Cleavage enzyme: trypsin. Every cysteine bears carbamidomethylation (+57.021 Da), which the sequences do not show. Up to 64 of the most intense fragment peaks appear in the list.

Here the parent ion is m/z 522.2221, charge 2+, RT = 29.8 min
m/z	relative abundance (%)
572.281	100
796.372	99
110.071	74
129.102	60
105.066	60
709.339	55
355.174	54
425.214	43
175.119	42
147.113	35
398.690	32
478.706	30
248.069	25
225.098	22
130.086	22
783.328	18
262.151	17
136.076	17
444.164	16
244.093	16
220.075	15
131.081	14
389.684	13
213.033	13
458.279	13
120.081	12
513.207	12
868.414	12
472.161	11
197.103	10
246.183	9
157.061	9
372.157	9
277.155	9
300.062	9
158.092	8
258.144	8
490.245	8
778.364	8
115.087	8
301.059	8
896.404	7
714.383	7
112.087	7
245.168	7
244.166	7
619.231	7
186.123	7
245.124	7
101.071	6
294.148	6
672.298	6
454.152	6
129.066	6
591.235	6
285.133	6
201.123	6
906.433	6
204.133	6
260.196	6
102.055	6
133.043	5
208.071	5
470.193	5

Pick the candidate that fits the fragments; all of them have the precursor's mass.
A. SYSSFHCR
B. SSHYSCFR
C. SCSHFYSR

Best fit: C
Matched b and y ions: 2 for A, 3 for B and 12 for C.

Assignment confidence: 99%
What each peak is: 110.071 [H immonium], 112.087 [R-NH3 immonium], 120.081 [F immonium], 133.043 [C(cam) immonium], 136.076 [Y immonium], 158.092 [y1-NH3], 175.119 [y1], 197.103 [int. SH-CO], 220.075 [a2], 225.098 [int. SH], 245.124 [y2-NH3], 248.069 [b2], 262.151 [y2], 285.133 [int. HF], 355.174 [y5²⁺], 389.684 [y6-H2O²⁺], 398.690 [y6²⁺], 425.214 [y3], 444.164 [a4], 454.152 [b4-H2O], 470.193 [y7-NH3²⁺], 472.161 [b4], 478.706 [y7²⁺], 572.281 [y4], 591.235 [a5], 619.231 [b5], 709.339 [y5], 778.364 [y6-H2O], 796.372 [y6]